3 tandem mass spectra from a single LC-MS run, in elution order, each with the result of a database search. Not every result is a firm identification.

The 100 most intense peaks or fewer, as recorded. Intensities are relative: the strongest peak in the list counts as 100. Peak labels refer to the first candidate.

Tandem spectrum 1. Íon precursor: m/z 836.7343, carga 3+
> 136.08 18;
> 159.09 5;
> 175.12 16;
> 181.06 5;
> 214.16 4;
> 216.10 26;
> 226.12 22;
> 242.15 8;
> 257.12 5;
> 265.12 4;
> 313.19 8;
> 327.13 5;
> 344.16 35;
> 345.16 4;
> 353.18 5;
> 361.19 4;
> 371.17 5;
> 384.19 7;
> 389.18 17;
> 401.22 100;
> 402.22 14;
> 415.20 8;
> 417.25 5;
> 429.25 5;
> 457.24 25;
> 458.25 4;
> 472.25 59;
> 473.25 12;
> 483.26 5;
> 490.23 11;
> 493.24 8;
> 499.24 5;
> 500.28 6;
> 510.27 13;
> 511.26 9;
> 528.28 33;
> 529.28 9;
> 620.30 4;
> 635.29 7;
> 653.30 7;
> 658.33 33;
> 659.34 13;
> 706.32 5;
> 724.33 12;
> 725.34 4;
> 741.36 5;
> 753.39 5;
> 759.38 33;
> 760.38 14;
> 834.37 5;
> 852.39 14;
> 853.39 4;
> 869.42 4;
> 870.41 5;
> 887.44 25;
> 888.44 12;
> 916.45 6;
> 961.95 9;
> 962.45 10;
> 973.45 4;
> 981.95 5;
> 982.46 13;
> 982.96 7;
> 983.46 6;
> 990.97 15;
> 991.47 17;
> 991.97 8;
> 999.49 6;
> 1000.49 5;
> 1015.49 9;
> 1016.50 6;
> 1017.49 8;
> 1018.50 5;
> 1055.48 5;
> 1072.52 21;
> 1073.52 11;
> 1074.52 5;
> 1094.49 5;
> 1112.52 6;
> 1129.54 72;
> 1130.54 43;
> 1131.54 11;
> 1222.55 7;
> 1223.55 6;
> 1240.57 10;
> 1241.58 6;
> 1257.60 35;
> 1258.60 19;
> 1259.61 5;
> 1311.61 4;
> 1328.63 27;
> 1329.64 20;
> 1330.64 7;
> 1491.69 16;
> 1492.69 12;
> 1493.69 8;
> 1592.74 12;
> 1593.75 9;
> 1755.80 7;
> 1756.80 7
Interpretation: no reliable match

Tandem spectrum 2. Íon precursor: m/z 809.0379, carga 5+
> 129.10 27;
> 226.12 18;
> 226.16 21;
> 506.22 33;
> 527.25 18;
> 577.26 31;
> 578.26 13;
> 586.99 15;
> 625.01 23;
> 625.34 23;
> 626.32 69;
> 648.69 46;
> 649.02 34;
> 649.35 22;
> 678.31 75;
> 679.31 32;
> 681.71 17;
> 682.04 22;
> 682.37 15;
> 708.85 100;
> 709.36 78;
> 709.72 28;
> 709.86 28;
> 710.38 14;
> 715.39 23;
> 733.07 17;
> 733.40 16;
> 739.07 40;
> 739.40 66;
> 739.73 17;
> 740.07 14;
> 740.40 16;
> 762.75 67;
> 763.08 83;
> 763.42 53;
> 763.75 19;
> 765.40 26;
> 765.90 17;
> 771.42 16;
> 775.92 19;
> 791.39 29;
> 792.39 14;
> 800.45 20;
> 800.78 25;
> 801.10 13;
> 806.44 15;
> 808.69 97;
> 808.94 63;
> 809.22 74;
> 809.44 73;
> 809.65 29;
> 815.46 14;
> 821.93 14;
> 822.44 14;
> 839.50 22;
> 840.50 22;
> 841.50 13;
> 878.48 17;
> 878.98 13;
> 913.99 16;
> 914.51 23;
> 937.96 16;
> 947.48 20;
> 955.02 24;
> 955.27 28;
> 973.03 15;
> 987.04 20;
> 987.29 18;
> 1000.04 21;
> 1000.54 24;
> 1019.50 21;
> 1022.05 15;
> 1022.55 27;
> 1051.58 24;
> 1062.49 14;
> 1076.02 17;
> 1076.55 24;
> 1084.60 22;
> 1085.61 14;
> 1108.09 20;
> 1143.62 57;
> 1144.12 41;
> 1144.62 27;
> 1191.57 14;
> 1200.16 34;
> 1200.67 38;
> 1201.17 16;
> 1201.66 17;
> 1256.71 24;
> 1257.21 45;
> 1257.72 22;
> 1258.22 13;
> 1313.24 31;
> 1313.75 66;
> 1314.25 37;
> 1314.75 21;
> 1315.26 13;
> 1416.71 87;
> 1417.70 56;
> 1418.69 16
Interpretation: none found

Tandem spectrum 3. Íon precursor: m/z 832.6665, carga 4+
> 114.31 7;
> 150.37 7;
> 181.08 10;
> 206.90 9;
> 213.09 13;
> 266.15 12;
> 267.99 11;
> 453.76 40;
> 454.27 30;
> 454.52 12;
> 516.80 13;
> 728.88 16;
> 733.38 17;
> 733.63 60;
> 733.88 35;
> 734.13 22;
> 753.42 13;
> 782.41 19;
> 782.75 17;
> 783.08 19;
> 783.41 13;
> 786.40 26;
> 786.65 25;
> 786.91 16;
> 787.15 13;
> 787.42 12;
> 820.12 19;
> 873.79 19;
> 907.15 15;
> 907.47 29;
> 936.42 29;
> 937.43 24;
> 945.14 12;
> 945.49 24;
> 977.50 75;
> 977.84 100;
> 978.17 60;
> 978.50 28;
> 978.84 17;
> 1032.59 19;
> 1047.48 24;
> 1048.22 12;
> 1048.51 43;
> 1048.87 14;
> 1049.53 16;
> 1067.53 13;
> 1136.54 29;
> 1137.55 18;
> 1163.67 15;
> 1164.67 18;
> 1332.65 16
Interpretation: unknown

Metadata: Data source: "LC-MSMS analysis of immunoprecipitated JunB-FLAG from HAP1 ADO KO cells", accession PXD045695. The sample material stems from Homo sapiens. Experimental condition: strain: HAP1; material: cells; genotype: ADO knockout, transfected with JUNB-FLAG plasmid; health: chronic myelogenous leukemia derived cell line; treatment: non-targeting control siRNA; dose: 25 nM siRNA; medium: IMDM; extract: JUNB-FLAG immunoprecipitation (Flag-Trap), Arg-C digest. Note that the data were acquired on Orbitrap Eclipse with HCD fragmentation.